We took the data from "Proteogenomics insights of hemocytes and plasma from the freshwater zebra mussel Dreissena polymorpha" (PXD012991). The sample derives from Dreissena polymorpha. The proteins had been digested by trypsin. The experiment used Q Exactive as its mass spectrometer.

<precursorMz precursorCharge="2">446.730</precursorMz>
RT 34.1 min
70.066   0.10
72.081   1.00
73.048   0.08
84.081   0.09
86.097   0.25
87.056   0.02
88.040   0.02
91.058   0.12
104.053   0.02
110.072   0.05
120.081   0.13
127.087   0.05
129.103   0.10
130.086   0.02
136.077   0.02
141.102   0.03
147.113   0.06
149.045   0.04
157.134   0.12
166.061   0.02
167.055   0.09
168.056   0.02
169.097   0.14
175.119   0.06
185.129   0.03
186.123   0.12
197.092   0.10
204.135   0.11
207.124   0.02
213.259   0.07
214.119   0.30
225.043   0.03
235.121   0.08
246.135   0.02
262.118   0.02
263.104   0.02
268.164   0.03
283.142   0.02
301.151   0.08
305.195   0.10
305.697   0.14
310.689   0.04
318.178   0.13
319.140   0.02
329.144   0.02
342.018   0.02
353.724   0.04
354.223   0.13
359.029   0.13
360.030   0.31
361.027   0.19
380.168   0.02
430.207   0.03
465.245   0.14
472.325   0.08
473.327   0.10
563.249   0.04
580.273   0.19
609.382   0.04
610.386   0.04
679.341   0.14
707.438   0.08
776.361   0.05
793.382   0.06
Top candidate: VNVDFNGK (99%)
Modifications: none | Molecular formula: C39H61N11O13 | Theoretical neutral mass: 891.4450 Da | Share of listed intensity explained: 50% | Bonds covered: 7 of 7 | Protein: Uncharacterized protein (DPMN_118122, A0A9D4JN80) | Location: 2269-2276 | Stretches of unproven order: none
Peaks accounted for:
- Imm-V, 72.081
- Imm-K-NH3, 84.081
- Imm-N, 87.056
- Imm-D, 88.040
- Imm-F, 120.081
- y(1)-H2O, 129.103
- y(1)-NH3, 130.086
- y(1), 147.113
- a(2), 186.123
- b(2)-NH3, 197.092
- y(2), 204.135
- b(2), 214.119
- int FN, 262.118
- int DF, 263.104
- y(3)-NH3, 301.151
- y(3), 318.178
- int FNG, 319.140
- int NVD, 329.144
- y(4), 465.245
- y(5)-NH3, 563.249
- y(5), 580.273
- y(6), 679.341
- y(7)-NH3, 776.361
- y(7), 793.382